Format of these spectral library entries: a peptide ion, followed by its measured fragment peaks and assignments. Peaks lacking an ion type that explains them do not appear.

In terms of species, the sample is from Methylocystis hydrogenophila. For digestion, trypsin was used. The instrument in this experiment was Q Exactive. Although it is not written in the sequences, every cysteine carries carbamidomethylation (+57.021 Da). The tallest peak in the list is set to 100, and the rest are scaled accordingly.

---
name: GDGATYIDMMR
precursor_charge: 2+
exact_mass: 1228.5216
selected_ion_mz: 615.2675
mz: [86.10, 101.07, 104.05, 129.07, 136.08, 145.06, 173.06, 175.12, 230.08, 273.12, 301.11, 384.15, 437.20, 552.23, 665.31, 828.37, 929.42, 1000.46, 1057.48]
I: [48, 14, 46, 11, 30, 14, 40, 31, 24, 37, 15, 16, 43, 56, 74, 99, 100, 18, 17]
label: ["imm(L/I)", "int GA-CO", "imm(M)", "int GA", "imm(Y)", "a2", "b2", "y1", "b3", "a4", "b4", "b5-H2O", "y3", "y4", "y5", "y6", "y7", "y8", "y9"]
How sure: confident, 99%

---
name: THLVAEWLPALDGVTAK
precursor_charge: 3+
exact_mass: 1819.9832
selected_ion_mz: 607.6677
mz: [141.10, 159.09, 169.10, 239.11, 282.18, 319.20, 352.20, 397.21, 436.25, 451.27, 475.29, 522.30, 553.30, 590.31, 651.35, 703.40, 774.43, 809.43, 819.41, 837.43, 853.48, 871.49, 950.51]
I: [20, 40, 32, 14, 7, 9, 22, 7, 61, 15, 23, 14, 7, 42, 61, 41, 27, 16, 6, 57, 6, 100, 20]
label: ["int PA-CO", "imm(W)", "int PA", "b2", "int LPA", "y3", "b3", "int PALD", "y9++", "b4", "y5", "b5", "int PALDGV", "y6", "b6", "y7", "y8", "a7", "b7-H2O", "b7", "y9-H2O", "y9", "b8"]
How sure: confident, 99%

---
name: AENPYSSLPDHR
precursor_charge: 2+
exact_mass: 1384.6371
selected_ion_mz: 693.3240
mz: [110.07, 136.08, 173.09, 175.12, 201.09, 212.10, 226.08, 233.13, 244.09, 261.12, 312.18, 315.13, 330.15, 348.16, 375.17, 412.18, 524.26, 527.26, 536.26, 584.28, 584.78, 593.29, 637.34, 724.37, 793.40, 811.41, 974.47, 1071.52, 1185.56]
I: [4, 11, 22, 22, 45, 6, 6, 23, 8, 12, 100, 26, 5, 9, 8, 4, 69, 8, 52, 5, 7, 18, 15, 34, 6, 69, 26, 69, 9]
label: ["imm(H)", "imm(Y)", "a2", "y1", "b2", "int NP", "int EN-H2O", "int PY-CO", "int EN", "int PY", "y2", "b3", "int PYS-H2O", "int PYS", "int NPY", "b4", "y4", "y9-H2O++", "y9++", "y10-H2O++", "y10-NH3++", "y10++", "y5", "y6", "y7-H2O", "y7", "y8", "y9", "y10"]
How sure: confident, 99%

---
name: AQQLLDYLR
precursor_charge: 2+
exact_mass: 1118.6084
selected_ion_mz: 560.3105
mz: [84.05, 86.10, 101.07, 136.08, 175.12, 183.08, 200.10, 288.20, 328.16, 451.27, 451.76, 566.29, 679.38, 792.46, 902.51, 903.49, 920.52, 1031.55]
I: [20, 100, 30, 44, 34, 37, 59, 9, 22, 28, 16, 27, 40, 42, 12, 20, 68, 7]
label: ["imm(Q-NH3)", "imm(L/I)", "imm(Q)", "imm(Y)", "y1", "b2-NH3", "b2", "y2", "b3", "y3", "y7-H2O++", "y4", "y5", "y6", "y7-H2O", "y7-NH3", "y7", "y8-NH3"]
How sure: confident, 99%

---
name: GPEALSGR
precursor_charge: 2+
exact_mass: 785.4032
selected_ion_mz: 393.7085
mz: [70.07, 86.10, 102.06, 112.09, 127.09, 155.08, 158.09, 175.12, 201.09, 227.10, 232.14, 256.13, 284.12, 298.14, 319.17, 355.16, 365.20, 432.26, 503.29, 614.33, 632.34]
I: [99, 65, 10, 8, 100, 85, 10, 30, 9, 7, 11, 7, 22, 7, 40, 8, 23, 41, 66, 17, 43]
label: ["imm(P)", "imm(L/I)", "imm(E)", "imm(R-NH3)", "a2", "b2", "y1-NH3", "y1", "int EA", "int PE", "y2", "a3", "b3", "int PEA", "y3", "b4", "y7++", "y4", "y5", "y6-H2O", "y6"]
How sure: confident, 99%